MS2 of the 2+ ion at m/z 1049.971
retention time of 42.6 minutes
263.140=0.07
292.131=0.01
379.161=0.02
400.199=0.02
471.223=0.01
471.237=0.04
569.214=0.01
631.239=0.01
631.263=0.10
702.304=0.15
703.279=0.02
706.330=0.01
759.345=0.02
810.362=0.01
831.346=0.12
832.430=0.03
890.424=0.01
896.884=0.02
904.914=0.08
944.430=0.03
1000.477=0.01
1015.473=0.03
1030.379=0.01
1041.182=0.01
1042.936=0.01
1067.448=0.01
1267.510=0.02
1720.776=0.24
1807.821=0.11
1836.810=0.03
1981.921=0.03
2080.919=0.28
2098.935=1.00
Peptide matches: {"QYSPSLRC[+47.9847]TALEAC[+57.0215]AHPF": "highly likely, 90%"}
Elemental formula: C89H135N25O30S2
Calculated mass: 2097.9248 Da
Matched intensity: 78%
Bond coverage: 11 of 17
Measured neutral mass: 2097.927 Da
Order not shown by the fragments: Q1-Y2, P4-R7, C8-T9, P17-F18
Peak assignments: parent = 2098.94, y15 = 1720.78, y6 = 702.30, y7 = 831.35, y16 = 1807.82, y5 = 631.26, y2 = 263.14, y4 = 471.24, b16 = 1836.81, y8 = 944.43, y9 = 1015.47, b7 = 832.43, y11 = 1267.51, b3 = 379.16, y3 = 400.20, b2 = 292.13, b9-NH3 = 1067.45

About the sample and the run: Sample origin: Arabidopsis thaliana. Proteins were cut into peptides with chymotrypsin.